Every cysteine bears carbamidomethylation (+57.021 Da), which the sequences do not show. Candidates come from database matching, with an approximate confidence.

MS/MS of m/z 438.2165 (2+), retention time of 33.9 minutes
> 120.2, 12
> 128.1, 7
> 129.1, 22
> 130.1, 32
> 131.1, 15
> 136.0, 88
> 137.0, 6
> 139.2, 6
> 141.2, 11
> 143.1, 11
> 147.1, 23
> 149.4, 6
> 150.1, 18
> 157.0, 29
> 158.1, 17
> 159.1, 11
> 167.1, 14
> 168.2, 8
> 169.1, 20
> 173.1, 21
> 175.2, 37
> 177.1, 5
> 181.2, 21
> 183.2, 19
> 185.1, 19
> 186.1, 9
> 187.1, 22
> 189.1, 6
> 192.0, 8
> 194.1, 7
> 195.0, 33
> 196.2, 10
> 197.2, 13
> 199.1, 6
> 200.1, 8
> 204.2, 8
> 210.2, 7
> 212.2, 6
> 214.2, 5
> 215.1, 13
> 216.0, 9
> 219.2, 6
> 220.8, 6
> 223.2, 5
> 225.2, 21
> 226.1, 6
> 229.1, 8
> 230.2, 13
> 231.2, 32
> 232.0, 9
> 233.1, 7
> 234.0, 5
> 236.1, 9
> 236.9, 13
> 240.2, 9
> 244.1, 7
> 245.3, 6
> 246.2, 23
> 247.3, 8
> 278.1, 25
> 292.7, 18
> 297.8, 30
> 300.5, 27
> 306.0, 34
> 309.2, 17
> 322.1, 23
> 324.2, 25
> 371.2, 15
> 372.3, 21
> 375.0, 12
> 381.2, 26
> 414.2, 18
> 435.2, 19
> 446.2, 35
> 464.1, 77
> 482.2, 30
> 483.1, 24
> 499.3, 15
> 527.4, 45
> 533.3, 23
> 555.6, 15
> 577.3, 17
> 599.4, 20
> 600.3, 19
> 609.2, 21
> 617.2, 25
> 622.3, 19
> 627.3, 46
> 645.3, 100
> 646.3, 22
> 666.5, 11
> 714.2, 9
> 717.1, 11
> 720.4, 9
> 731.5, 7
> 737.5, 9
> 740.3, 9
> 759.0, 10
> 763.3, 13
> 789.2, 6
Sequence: EGHGTYLV
Confidence in the match: very high
Modified residues: none; Chemical formula: C39H58N10O13; Calculated monoisotopic mass: 874.4185 Da; Precursor mass error: -0.0 ppm; Bond coverage: 5 of 7; Species: Mycolicibacterium smegmatis; Order taken from the database: E1-G2, L7-V8
Peak assignments: 136.0 [Imm-Y] | 169.1 [b2-H2O] | 187.1 [b2] | 214.2 [y2-NH3] | 231.2 [y2] | 324.2 [b3] | 381.2 [b4] | 482.2 [b5] | 627.3 [b6-H2O] | 645.3 [b6] | 646.3 [b6 isotope]

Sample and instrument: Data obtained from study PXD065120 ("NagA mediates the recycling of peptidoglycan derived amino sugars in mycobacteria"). Derived from Mycolicibacterium smegmatis. The protein sample was treated with trypsin for digestion. Instrument for these spectra: Orbitrap Fusion. Fragments were measured at unit resolution, so match them within 0.5 m/z.